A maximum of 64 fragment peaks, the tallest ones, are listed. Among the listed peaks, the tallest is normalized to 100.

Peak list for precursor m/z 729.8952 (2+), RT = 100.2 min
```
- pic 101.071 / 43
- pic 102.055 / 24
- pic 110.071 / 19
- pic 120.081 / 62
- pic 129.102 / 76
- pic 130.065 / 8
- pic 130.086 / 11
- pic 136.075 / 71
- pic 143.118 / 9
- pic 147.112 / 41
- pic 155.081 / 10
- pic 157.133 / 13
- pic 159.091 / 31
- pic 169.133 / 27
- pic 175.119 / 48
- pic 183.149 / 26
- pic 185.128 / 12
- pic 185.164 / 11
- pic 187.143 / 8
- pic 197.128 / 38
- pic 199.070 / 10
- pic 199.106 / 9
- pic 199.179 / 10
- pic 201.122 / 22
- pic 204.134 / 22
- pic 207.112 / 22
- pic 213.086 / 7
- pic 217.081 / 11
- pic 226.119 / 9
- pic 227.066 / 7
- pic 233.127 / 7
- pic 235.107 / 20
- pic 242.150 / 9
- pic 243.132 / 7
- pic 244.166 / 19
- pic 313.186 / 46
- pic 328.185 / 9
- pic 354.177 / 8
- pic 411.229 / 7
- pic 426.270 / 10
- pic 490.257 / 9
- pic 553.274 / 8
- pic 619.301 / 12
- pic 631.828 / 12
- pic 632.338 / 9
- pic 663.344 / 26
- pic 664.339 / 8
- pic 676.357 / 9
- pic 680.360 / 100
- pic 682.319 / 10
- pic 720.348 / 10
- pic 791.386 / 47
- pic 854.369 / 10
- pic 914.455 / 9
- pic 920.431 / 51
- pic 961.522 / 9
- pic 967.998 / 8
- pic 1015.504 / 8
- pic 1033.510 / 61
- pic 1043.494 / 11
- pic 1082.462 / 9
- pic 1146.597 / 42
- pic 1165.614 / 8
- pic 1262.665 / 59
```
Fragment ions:
175.119 → y1
490.257 → y4
619.301 → y5
720.348 → y6
791.386 → y7
920.431 → y8
1033.510 → y9
1146.597 → y10
185.128 → b2
313.186 → b3
426.270 → b4
1015.504 → y9-H2O
157.133 → a2
101.071 → imm Q
102.055 → imm E
Suggested sequence: ALQILEATESIDR
Match confidence: almost certain, 99%
Chemical formula: C62H107N17O23 | Theoretical neutral mass: 1457.7726 Da | Error: +2.2 ppm | Share of listed intensity explained: 31% | Cleavages seen: 9 of 12 | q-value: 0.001 | Neutral mass: 1457.776 Da | Stretches of unproven order: A1-L2, S10-D12

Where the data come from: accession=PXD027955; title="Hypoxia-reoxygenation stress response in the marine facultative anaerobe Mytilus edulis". This one is from Mytilus edulis. Sample conditions: material: digestive gland mitochondria; extract: phosphoprotein enrichment; treatment: hypoxia-reoxygenation (10 min anoxia, 15 min reoxygenation). Cleavage enzyme: trypsin. Which instrument? Q Exactive.